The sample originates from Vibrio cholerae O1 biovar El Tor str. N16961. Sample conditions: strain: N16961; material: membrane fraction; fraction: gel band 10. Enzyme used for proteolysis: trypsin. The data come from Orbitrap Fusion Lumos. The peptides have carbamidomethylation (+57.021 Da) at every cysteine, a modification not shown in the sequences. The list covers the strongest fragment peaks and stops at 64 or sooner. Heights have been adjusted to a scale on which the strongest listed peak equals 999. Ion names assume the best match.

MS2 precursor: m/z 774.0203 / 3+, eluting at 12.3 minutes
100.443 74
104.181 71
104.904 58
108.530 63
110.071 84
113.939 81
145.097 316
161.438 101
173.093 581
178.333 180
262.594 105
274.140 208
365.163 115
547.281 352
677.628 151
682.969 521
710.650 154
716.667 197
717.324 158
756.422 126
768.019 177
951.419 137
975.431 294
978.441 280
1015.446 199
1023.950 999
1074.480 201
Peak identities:
1023.95	y17²⁺
173.09	b2
682.97	y17³⁺
547.28	y4
145.10	a2
975.43	y16²⁺
978.44	y8
274.14	b3
1074.48	y18²⁺
1015.45	y17-NH3²⁺
768.02	precursor-H2O³⁺
Sequence: TATPCANRPNCVSTQDERDK
ID confidence: probable
Mods: only the fixed ones; Bond coverage: 5 of 19; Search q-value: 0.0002; Observed mass: 2319.039 Da; Order not shown by the fragments: T1-A2, C5-V12, S13-D16, E17-K20